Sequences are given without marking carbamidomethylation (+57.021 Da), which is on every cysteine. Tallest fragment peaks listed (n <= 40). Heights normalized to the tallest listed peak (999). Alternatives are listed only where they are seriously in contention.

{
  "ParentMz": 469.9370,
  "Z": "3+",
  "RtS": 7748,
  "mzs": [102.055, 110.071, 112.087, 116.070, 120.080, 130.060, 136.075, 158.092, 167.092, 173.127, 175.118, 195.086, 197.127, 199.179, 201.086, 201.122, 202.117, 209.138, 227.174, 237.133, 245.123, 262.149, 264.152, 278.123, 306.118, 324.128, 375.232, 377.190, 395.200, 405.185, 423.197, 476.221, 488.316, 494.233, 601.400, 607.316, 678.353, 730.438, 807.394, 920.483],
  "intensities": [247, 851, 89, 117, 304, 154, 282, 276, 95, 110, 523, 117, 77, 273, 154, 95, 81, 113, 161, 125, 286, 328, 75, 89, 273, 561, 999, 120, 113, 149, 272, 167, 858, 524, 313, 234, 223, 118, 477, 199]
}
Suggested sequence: EGHVAIAELLLSR
Reliability: 99%
Competing matches: none close
Error: +0.7 ppm
Explained intensity: 88%
Protein: BMA-PAT-4 (bma-pat-4, A0A0H5S8R0)
Residues: 61-73
Measured neutral mass: 1406.789 Da
Peak annotations: 175.118 = y1+ | 262.149 = y2+ | 375.232 = y3+ | 488.316 = y4+ | 601.400 = y5+ | 730.438 = y6+ | 324.128 = b3+ | 423.197 = b4+ | 494.233 = b5+ | 607.316 = b6+ | 678.353 = b7+ | 807.394 = b8+ | 920.483 = b9+ | 158.092 = y1-NH3+ | 245.123 = y2-NH3+ | 306.118 = b3-H2O+ | 405.185 = b4-H2O+ | 476.221 = b5-H2O+ | 102.055 = a1+ | 395.200 = a4+ | 167.092 = int. GH-CO | 173.127 = int. LS-CO | 195.086 = int. GH | 199.179 = int. LL-CO | 201.086 = int. AE | 201.122 = int. LS | 209.138 = int. HV-CO | 227.174 = int. LL | 237.133 = int. HV | 110.071 = imm(H) | 112.087 = imm(R-NH3)

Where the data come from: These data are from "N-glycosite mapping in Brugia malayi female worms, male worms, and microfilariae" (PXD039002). The analysed material came from Brugia malayi. The sample: material: microfilariae; time: microfilariae; treatment: PNGase F deglycosylation in 18O water; extract: total tryptic peptides (no enrichment). Peptides were generated by digestion with trypsin. Tandem mass spectra were obtained on Q Exactive by means of HCD fragmentation.